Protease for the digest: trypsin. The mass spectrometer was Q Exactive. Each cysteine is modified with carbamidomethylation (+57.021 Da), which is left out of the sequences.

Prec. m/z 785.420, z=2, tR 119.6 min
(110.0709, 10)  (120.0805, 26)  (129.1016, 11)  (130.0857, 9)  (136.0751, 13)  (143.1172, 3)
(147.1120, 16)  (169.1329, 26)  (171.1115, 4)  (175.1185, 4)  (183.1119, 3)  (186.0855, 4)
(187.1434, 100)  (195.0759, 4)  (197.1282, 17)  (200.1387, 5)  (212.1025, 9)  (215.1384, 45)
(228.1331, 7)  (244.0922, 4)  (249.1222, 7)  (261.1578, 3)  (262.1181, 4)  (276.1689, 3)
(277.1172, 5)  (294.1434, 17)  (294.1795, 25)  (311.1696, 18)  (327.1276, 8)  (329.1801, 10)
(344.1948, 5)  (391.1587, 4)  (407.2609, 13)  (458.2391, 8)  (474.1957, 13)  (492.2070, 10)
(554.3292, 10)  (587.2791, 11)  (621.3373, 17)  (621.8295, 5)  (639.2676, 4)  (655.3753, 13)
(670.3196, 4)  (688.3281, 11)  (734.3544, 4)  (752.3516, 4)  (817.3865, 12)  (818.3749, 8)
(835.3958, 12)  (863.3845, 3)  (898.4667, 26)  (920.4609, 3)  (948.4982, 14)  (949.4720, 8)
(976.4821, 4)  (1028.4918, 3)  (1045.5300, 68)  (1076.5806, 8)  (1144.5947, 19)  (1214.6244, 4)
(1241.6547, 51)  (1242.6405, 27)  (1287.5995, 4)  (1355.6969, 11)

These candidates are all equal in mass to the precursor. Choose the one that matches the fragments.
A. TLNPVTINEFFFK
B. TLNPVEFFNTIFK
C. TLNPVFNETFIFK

Option C.

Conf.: firm, 99%
Annotated peaks:
  187.1434 a2
  1045.5300 y8
  1241.6547 y10
  215.1384 b2
  898.4667 y7
  120.0805 F immonium
  294.1795 y2
  1144.5947 y9
  311.1696 b3-H2O
  197.1282 b2-H2O
  621.3373 y10^2
  147.1120 y1
  655.3753 y5
  407.2609 y3
  129.1016 y1-H2O
  587.2791 PVFNE internal
  688.3281 PVFNET internal
  1355.6969 y11
  329.1801 b3
  554.3292 y4
  492.2070 FNET internal
  130.0857 y1-NH3
  212.1025 NP internal
  458.2391 NPVF internal
  228.1331 LN internal
  249.1222 TF internal
  344.1948 PVF internal
  200.1387 LN-CO internal
  262.1181 FN internal
  391.1587 FNE internal
  244.0922 NE internal
  261.1578 FI internal
  276.1689 y2-H2O
  1028.4918 y8-NH3